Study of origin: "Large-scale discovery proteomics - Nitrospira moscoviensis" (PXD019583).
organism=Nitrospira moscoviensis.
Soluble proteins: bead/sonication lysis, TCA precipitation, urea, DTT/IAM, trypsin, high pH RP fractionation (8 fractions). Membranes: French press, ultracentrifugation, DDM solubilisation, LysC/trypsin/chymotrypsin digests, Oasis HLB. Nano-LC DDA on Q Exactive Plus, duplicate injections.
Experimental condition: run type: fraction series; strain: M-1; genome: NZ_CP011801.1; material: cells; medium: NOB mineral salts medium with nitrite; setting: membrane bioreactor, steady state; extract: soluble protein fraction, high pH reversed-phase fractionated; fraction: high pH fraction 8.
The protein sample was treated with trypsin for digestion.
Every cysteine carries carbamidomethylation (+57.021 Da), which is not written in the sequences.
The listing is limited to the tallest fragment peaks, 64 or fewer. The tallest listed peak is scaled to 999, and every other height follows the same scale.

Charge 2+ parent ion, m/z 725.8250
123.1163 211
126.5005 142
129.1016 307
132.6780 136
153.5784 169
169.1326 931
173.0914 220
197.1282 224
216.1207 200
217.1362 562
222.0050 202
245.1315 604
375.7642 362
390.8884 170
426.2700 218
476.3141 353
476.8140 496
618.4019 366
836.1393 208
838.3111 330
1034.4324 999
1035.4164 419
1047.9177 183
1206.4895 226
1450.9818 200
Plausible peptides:
1) LMATPVNEMECR | 90%
Elemental formula: C58H99N17O20S3
Precursor error: -4.1 ppm
Backbone bonds with an ion: 3 of 11
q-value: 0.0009
Measured neutral mass: 1449.635 Da
Order not fixed by the main ion series: L1-M2, A3-T4, P5-V6, N7-R12
Explained peaks: {"1034.4324": "y8", "245.1315": "b2", "217.1362": "a2", "838.3111": "y6"}